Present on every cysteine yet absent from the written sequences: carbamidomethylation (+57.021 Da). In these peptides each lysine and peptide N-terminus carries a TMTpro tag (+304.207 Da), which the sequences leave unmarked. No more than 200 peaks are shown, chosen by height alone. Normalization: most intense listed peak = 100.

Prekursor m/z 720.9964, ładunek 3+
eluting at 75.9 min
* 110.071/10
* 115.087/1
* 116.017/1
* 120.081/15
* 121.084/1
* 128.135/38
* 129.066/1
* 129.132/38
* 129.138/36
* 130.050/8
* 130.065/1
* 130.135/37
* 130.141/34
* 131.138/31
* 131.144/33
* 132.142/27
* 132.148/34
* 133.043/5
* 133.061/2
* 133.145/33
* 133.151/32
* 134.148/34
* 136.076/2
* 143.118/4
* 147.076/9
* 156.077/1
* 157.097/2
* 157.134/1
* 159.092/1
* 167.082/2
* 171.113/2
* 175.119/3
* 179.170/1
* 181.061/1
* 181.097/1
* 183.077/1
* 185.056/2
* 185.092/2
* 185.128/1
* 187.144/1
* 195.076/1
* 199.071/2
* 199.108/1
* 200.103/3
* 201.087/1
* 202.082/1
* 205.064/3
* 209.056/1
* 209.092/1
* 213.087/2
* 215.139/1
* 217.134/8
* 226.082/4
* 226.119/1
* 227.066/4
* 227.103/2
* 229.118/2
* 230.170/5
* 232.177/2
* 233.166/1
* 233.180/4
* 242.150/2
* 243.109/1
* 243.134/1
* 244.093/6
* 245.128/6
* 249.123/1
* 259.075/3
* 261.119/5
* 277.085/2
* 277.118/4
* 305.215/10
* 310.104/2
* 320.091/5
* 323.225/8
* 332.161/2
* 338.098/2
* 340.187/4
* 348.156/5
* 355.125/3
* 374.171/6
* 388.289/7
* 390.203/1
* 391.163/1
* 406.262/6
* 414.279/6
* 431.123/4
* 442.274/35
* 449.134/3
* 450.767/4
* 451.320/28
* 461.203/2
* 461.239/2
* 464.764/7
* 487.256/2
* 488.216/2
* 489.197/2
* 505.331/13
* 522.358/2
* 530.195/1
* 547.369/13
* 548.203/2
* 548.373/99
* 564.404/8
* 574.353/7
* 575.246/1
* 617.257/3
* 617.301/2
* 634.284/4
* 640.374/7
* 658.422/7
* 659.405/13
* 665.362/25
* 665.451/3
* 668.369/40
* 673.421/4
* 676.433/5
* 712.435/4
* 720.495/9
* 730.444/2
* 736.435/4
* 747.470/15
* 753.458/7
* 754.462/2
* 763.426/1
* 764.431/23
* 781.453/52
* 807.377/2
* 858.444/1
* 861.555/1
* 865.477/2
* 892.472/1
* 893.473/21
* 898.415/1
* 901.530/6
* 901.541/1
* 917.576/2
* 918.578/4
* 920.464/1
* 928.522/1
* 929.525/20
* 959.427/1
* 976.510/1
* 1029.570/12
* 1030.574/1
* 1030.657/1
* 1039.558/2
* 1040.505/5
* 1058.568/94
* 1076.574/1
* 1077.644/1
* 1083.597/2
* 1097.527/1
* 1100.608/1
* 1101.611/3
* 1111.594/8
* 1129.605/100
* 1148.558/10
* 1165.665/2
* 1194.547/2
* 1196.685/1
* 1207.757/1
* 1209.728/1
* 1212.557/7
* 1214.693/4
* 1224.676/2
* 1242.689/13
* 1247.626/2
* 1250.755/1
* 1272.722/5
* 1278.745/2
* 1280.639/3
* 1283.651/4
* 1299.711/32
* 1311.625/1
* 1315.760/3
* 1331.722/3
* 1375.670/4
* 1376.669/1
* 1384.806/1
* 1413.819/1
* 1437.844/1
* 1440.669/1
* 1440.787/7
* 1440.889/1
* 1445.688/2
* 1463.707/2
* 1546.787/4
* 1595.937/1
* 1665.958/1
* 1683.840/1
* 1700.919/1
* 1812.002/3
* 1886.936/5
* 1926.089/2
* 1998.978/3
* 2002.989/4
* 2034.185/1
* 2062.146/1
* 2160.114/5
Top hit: TVCVEM[+15.9949]GDVESPFENQ - 0.90
Modified residues: oxidation on M6 | Formula: C84[13C]7H142N20[15N]2O34S2 | Calculated monoisotopic mass: 2159.9676 Da | Precursor error: -0.1 ppm | Explained intensity: 38% | From protein: 4-trimethylaminobutyraldehyde dehydrogenase (Aldh9a1, A0A0G2JSI1) | Taxon: Rattus norvegicus | Measured neutral mass: 2159.967 Da | Order not fixed by the main ion series: P12-E14
Fragment annotation: 147.076 is y1 | 261.119 is y2 | 634.284 is y5 | 406.262 is b1 | 505.331 is b2 | 665.362 is b3 | 764.431 is b4 | 893.473 is b5 | 1040.505 is b6 | 1097.527 is b7 | 1212.557 is b8 | 1311.625 is b9 | 1440.669 is b10 | 129.066 is y1-H2O | 243.109 is y2-H2O | 244.093 is y2-NH3 | 617.257 is y5-NH3 | 976.510 is b6-CH4SO | 1148.558 is b8-CH4SO | 1194.547 is b8-H2O | 1247.626 is b9-CH4SO | 1376.669 is b10-CH4SO | 1463.707 is b11-CH4SO | 736.435 is a4 | 865.477 is a5 | 120.081 is immonium F | 133.043 is immonium C(cam) | 305.215 is whole tag | 128.135 is tag reporter | 129.132 is tag reporter | 129.138 is tag reporter | 130.135 is tag reporter | 130.141 is tag reporter | 131.138 is tag reporter | 131.144 is tag reporter | 132.142 is tag reporter | 132.148 is tag reporter | 133.145 is tag reporter | 133.151 is tag reporter | 134.148 is tag reporter | 121.084 is immonium F isotope

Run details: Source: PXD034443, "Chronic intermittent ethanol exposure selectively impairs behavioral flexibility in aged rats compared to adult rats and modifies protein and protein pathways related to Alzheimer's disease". Biological source: Rattus norvegicus. Conditions of this sample: material: hippocampus; time: aged (70 weeks old at start); tmt mix: ethanol gavage and water gavage rats; fraction: 12. Digestion of the proteins employed trypsin. Spectra from Q Exactive HF.